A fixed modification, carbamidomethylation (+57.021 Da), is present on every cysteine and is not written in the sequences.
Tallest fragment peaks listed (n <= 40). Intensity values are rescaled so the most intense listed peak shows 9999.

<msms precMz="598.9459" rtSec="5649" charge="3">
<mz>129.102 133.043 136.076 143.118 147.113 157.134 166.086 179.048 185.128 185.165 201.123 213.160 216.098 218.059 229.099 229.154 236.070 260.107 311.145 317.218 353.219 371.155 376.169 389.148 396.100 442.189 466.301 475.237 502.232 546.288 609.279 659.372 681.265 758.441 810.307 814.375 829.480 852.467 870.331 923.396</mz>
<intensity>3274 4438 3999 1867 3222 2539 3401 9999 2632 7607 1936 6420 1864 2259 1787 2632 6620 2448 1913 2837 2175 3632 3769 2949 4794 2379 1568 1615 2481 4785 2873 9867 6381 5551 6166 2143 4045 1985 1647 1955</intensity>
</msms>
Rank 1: VIISAPSADAPMFVCGC
Posterior probability: 90%
Other candidates: none in contention
Mods: only the fixed ones | Theoretical neutral mass: 1793.8150 Da | Mass error: +0.5 ppm | Backbone bonds with an ion: 5 of 16 | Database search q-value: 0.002
Matched peaks: y1+ (179.048) | a2+ (185.165) | y2+ (236.070) | b2+ (213.160) | y3+ (396.100) | immonium C(cam) (133.043) | int. PMF (376.169) | int. PSAD (371.155) | y2-H2O+ (218.059) | y7+ (870.331) | int. PMFV (475.237) | b5-H2O+ (466.301)

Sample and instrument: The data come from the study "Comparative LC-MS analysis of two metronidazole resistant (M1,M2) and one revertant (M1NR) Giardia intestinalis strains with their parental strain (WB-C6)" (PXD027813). The sample comes from Giardia lamblia ATCC 50803. Recorded for this sample: material: trophozoite cells; medium: TYI-S-33; strain: WB-C6; genotype: parental, metronidazole sensitive. The proteins had been digested by trypsin. Note that the data were acquired on Q Exactive Plus with HCD fragmentation.